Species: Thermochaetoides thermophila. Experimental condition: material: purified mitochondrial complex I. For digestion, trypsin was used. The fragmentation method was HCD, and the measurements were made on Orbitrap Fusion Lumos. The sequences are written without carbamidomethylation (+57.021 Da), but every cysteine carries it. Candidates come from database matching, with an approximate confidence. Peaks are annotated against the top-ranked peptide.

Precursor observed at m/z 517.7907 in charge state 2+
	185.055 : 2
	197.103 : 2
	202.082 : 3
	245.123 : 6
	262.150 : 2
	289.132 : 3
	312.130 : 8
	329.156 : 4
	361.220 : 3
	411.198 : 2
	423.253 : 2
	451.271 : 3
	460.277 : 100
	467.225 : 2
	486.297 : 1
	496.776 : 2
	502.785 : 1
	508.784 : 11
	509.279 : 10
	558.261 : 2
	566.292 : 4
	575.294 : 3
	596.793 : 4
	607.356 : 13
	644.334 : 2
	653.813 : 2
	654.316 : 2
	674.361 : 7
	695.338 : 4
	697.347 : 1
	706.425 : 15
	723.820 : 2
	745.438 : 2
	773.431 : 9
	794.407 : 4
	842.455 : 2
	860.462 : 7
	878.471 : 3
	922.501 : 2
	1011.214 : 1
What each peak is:
y2 +SR: 262.150
y3 +V: 361.220
y5 +FV: 607.356
y6 +V: 706.425
y8++ +GR: 460.277
b3 +DGR: 329.156
b5 +VF: 575.294
b6 +V: 674.361
b7 +V: 773.431
b8 +S: 860.462
y2-NH3: 245.123
y7-NH3++: 423.253
y8-H2O++: 451.271
b3-NH3: 312.130
b4-NH3: 411.198
b8-H2O: 842.455
a7: 745.438
precursor-H2O++: 508.784
precursor-NH3++: 509.279
Ranking:
  DGRVFVVSR [99%]
Formula: C45H75N15O13 | Theoretical neutral mass: 1033.5669 Da | Intensity explained: 81% | Bond coverage: 7 of 8 | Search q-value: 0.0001 | Protein's organism: Chaetomium thermophilum | Observed mass: 1033.567 Da | Order taken from the database: G2-R3